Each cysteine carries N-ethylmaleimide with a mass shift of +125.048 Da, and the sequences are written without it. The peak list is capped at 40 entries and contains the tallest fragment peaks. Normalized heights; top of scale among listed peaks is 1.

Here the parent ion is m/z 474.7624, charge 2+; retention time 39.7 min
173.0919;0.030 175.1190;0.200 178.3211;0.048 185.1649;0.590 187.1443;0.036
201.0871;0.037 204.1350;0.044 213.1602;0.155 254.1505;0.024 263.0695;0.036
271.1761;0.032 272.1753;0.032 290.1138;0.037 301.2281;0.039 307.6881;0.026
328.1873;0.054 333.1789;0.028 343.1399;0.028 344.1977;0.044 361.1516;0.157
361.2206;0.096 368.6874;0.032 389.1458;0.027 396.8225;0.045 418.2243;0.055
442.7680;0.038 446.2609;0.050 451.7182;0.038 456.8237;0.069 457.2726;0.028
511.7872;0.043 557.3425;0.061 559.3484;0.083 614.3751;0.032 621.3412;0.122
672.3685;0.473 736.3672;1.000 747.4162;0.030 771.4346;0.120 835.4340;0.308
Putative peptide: IVDM[+15.9949]LSVR
Estimated confidence: 98%
Modified residues: oxidation on M4; Precursor mass error: -0.8 ppm; Matched intensity: 77%; Backbone bonds with an ion: 5 of 7; Measured neutral mass: 947.510 Da; Residues the ladder does not order: M4-L5, S6-V7
Peak labels: 736.37 = y6, 185.16 = a2, 672.37 = y6-64, 835.43 = y7, 175.12 = y1, 213.16 = b2, 621.34 = y5, 771.43 = y7-64, 361.22 = y3, 557.34 = y5-64, 418.22 = y7^2+, 328.19 = b3, 344.20 = y3-17, 442.77 = parent-64^2+, 263.07 = int DM[+15.9949], 368.69 = y6^2+, 457.27 = y4-17

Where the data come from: Species listed for the study: Yarrowia lipolytica and Rhodotorula toruloides. Digestion was done with trypsin. For these spectra the fragmentation method was HCD.